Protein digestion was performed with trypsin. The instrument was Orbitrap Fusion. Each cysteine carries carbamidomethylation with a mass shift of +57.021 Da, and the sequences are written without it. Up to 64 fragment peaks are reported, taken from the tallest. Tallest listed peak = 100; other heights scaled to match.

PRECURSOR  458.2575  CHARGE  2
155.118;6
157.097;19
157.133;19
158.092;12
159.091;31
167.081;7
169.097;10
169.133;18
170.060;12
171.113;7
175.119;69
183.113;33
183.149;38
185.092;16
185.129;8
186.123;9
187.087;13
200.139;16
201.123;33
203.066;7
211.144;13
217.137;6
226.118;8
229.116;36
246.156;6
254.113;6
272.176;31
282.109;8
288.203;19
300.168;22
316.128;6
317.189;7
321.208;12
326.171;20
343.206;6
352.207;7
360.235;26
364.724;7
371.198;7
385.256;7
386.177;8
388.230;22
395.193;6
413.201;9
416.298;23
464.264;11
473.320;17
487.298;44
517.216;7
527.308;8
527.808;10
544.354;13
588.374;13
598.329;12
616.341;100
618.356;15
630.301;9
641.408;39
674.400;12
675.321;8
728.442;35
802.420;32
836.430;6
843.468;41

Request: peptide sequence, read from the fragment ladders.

The neutral mass is 914.500 Da for the 2+ precursor at m/z 458.2575.

Start at 19.018 (water plus a proton) and follow the y series from the C-terminus:
y1 175.119: +156.101 = R
y2 246.156: +71.037 = A
y3 317.189: +71.033 = A
y4 388.230: +71.041 = A
y5 487.298: +99.068 = V
y6 616.341: +129.043 = E
y7 802.420: +186.079 = W
From the last y ion up to MH+: 113.09 = L/I

The assignment is IWEVAAAR, and calculation gives its mass as 914.497 Da. The steps do not tell L from I, so the letters chosen there are not shown by the ladders.

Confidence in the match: 99%
Fragment matches: 616.341 -> y6 | 175.119 -> y1 | 487.298 -> y5 | 802.420 -> y7 | 272.176 -> a2 | 159.091 -> immonium W | 300.168 -> b2 | 388.230 -> y4 | 158.092 -> y1-NH3 | 598.329 -> y6-H2O | 317.189 -> y3 | 246.156 -> y2